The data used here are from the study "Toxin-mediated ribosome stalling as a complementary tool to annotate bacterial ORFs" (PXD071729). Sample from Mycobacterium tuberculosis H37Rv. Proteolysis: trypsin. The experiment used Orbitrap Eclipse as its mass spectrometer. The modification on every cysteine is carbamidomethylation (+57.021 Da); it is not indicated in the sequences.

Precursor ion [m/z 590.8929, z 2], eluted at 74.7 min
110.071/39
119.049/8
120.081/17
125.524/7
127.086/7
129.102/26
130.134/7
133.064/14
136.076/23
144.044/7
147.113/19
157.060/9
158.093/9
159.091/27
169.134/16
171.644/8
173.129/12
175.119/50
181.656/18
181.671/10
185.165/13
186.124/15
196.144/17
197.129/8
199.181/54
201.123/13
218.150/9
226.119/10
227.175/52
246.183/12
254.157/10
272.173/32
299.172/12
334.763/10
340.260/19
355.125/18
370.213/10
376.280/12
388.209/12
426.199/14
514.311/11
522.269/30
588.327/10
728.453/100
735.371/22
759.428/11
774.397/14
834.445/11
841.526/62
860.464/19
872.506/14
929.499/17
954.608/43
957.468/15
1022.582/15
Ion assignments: y1 +K (147.113); y4 +NRP (514.311); y7 +ITI (841.526); y8 +I (954.608); b2 +IL (227.175); b3 +I (340.260); y1-H2O (129.102); a2 (199.181)
Match: ILIITINRPK 99%
PTMs: none
Precursor error: +0.8 ppm
Explained intensity: 26%
Backbone bonds with an ion: 4 of 9
Protein's organism: Mycobacterium tuberculosis
Measured neutral mass: 1179.771 Da
Order not fixed by the main ion series: I4-I6, N7-P9